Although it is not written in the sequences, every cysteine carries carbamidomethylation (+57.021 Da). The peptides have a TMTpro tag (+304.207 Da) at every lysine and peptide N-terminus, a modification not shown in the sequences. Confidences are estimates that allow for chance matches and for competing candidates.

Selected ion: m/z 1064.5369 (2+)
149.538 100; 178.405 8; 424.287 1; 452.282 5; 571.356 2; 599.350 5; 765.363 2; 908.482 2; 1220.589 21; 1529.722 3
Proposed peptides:
1) FFPPDPGQLQEEYTR	0.60
Annotated peaks: 424.29 a1 | 452.28 b1 | 571.36 a2 | 599.35 b2 | 765.36 y13^2+ | 908.48 b5 | 1220.59 y10 | 1529.72 y13

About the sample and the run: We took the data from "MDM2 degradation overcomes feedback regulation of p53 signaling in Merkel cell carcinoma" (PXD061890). Taxonomy: Homo sapiens. The digest was prepared with trypsin. Spectra were acquired by HCD fragmentation; the instrument was Orbitrap Fusion Lumos.